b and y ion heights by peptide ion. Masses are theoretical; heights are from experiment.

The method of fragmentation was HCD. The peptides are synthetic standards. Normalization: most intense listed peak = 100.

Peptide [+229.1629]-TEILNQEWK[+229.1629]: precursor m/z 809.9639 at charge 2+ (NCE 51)
1) pk 331.2179 42 b1
2) pk 376.2757 13 y1
3) pk 460.2605 100 b2
4) pk 562.3550 6 y2
5) pk 573.3445 23 b3
6) pk 686.4286 7 b4
7) pk 691.3976 1 y3
8) pk 800.4716 4 b5

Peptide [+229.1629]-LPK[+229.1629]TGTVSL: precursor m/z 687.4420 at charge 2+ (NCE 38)
1) pk 132.1019 3 y1
2) pk 219.1339 10 y2
3) pk 318.2024 1 y3
4) pk 343.2543 100 b1
5) pk 440.3070 1 b2
6) pk 449.8099 7 b4++
7) pk 478.3207 10 b5++
8) pk 516.3185 3 y8++
9) pk 528.8445 46 b6++
10) pk 578.3787 28 b7++
11) pk 621.8947 16 b8++
12) pk 934.5771 2 y7
13) pk 1031.6299 41 y8
14) pk 1056.6818 1 b6

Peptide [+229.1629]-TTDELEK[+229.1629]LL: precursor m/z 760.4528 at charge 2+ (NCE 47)
1) pk 331.2179 32 b1
2) pk 432.2656 15 b2
3) pk 487.3102 9 y6++
4) pk 547.2925 100 b3
5) pk 602.4438 16 y3
6) pk 638.3635 6 b7++
7) pk 676.3351 70 b4
8) pk 694.9055 2 b8++
9) pk 731.4865 11 y4
10) pk 789.4192 25 b5
11) pk 844.5705 4 y5
12) pk 918.4617 23 b6
13) pk 973.6131 5 y6
14) pk 1189.6877 2 y8

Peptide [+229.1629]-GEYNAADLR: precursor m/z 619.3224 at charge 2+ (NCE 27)
1) pk 175.1190 5 y1
2) pk 288.2030 100 y2
3) pk 416.2343 3 b2
4) pk 579.2976 1 b3
5) pk 693.3405 1 b4
6) pk 764.3776 1 b5
7) pk 835.4147 1 b6
8) pk 950.4417 38 b7
9) pk 951.4531 15 y8
10) pk 1063.5258 1 b8

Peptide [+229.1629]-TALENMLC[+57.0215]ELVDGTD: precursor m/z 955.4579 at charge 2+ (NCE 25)
1) pk 235.0925 8 y2
2) pk 292.1139 6 y3
3) pk 331.2179 2 b1
4) pk 402.2550 4 b2
5) pk 407.1409 13 y4
6) pk 506.2093 17 y5
7) pk 515.3391 7 b3
8) pk 619.2933 8 y6
9) pk 644.3817 12 b4
10) pk 748.3359 2 y7
11) pk 758.4246 17 b5
12) pk 889.4651 50 b6
13) pk 908.3666 4 y8
14) pk 1002.5491 100 b7
15) pk 1162.5798 26 b8
16) pk 1291.6224 64 b9
17) pk 1404.7064 49 b10
18) pk 1503.7749 47 b11
19) pk 1618.8018 13 b12
20) pk 1675.8232 2 b13

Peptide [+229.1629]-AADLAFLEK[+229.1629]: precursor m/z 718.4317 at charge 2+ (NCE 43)
1) pk 301.2073 29 b1
2) pk 372.2444 18 b2
3) pk 376.2757 48 y1
4) pk 487.2714 100 b3
5) pk 505.3183 23 y2
6) pk 600.3555 36 b4
7) pk 618.4024 23 y3
8) pk 671.3926 47 b5
9) pk 765.4708 21 y4
10) pk 818.4610 25 b6
11) pk 836.5079 14 y5
12) pk 931.5450 11 b7
13) pk 949.5920 12 y6
14) pk 1060.5876 6 b8
15) pk 1064.6189 6 y7
16) pk 1135.6560 4 y8

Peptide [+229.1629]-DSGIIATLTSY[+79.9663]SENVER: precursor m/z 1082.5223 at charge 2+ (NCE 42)
1) pk 175.1190 67 y1
2) pk 304.1616 13 y2
3) pk 345.1971 58 b1
4) pk 403.2299 11 y3
5) pk 432.2292 29 b2
6) pk 489.2506 100 b3
7) pk 517.2729 27 y4
8) pk 602.3347 83 b4
9) pk 646.3155 7 y5
10) pk 715.4188 40 b5
11) pk 733.3475 6 y6
12) pk 786.4559 35 b6
13) pk 887.5035 18 b7
14) pk 1000.5876 5 b8
15) pk 1063.4092 3 y8
16) pk 1101.6353 5 b9
17) pk 1164.4569 5 y9
18) pk 1449.6257 3 y12

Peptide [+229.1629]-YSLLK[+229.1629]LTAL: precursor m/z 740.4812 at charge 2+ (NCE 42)
1) pk 132.1019 1 y1
2) pk 203.1390 3 y2
3) pk 304.1867 1 y3
4) pk 393.2336 65 b1
5) pk 480.2656 78 b2
6) pk 532.3494 100 b5++
7) pk 588.8915 53 b6++
8) pk 593.3496 86 b3
9) pk 639.4153 43 b7++
10) pk 674.9338 9 b8++
11) pk 706.4337 68 b4
12) pk 774.5287 27 y5
13) pk 887.6127 15 y6
14) pk 1000.6968 6 y7
15) pk 1063.6915 2 b5
16) pk 1087.7288 15 y8

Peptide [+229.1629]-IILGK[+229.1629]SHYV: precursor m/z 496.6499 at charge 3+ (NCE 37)
1) pk 118.0863 1 y1
2) pk 281.1496 12 y2
3) pk 343.2543 13 b1
4) pk 418.2085 2 y3
5) pk 456.3383 16 b2
6) pk 492.3545 47 b5++
7) pk 535.8705 100 b6++
8) pk 569.4224 5 b3
9) pk 604.4000 33 b7++
10) pk 626.4438 2 b4

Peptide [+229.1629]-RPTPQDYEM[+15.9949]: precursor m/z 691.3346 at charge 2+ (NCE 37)
1) pk 166.0532 10 y1
2) pk 295.0958 2 y2
3) pk 341.2159 1 b4++
4) pk 386.2713 9 b1
5) pk 405.2452 6 b5++
6) pk 462.7587 100 b6++
7) pk 544.2903 15 b7++
8) pk 584.3718 2 b3
9) pk 608.8116 23 b8++
10) pk 798.2974 2 y6
11) pk 809.4831 3 b5
12) pk 924.5101 22 b6
13) pk 1087.5734 3 b7
14) pk 1216.6160 3 b8

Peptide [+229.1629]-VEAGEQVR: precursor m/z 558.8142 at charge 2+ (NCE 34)
1) pk 175.1190 96 y1
2) pk 274.1874 7 y2
3) pk 329.2386 53 b1
4) pk 402.2459 51 y3
5) pk 458.2812 56 b2
6) pk 529.3184 31 b3
7) pk 586.3398 42 b4
8) pk 588.3100 15 y5
9) pk 659.3471 61 y6
10) pk 715.3824 100 b5
11) pk 788.3897 74 y7
12) pk 843.4410 99 b6
13) pk 942.5094 42 b7

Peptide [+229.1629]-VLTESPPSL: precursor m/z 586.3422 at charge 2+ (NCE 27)
1) pk 132.1019 2 y1
2) pk 316.1867 11 y3
3) pk 329.2386 2 b1
4) pk 413.2395 79 y4
5) pk 442.3227 3 b2
6) pk 500.2715 4 y5
7) pk 543.3704 3 b3
8) pk 672.4130 22 b4
9) pk 759.4450 100 b5
10) pk 856.4977 2 b6

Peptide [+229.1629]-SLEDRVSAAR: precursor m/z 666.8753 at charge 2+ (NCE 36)
1) pk 175.1190 84 y1
2) pk 246.1561 5 y2
3) pk 317.2022 22 b1
4) pk 330.2010 22 y6++
5) pk 387.7145 14 y7++
6) pk 404.2252 10 y4
7) pk 415.7321 8 b5++
8) pk 430.2863 12 b2
9) pk 452.2358 2 y8++
10) pk 465.2663 2 b6++
11) pk 503.2936 40 y5
12) pk 508.7823 9 b7++
13) pk 544.3009 8 b8++
14) pk 559.3289 36 b3
15) pk 579.8195 45 b9++
16) pk 659.3947 59 y6
17) pk 674.3558 100 b4
18) pk 774.4217 11 y7
19) pk 830.4570 8 b5
20) pk 903.4643 2 y8
21) pk 929.5254 3 b6
22) pk 1016.5483 5 y9
23) pk 1087.5945 9 b8
24) pk 1158.6316 49 b9